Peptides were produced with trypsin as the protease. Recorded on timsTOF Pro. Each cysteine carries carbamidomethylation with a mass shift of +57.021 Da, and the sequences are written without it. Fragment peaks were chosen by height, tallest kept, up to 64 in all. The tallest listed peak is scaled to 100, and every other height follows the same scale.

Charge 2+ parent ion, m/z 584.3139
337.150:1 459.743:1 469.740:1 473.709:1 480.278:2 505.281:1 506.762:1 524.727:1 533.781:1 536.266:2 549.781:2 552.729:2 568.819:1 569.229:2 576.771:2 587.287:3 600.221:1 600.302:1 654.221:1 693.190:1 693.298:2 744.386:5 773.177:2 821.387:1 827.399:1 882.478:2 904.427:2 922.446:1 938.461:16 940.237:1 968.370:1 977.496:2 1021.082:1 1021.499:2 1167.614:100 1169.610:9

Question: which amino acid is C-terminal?
K, that is, lysine.

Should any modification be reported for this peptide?
Negative.

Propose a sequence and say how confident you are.
* TKGHYTFSVK	confident, 99%

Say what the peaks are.
ion	m/z
y8 2+	469.740
y4	480.278
y9 2+	533.781
b5	587.287
y6	744.386
b8-H2O	904.427
b8	922.446
y8	938.461
b9	1021.499

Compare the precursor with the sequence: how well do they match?
The m/z calculates to 584.3115, so the error is +4.1 ppm.

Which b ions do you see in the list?
b5, b8 and b9.

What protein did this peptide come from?
Protein YobA (yobA, P0AA57), residues 115 to 124.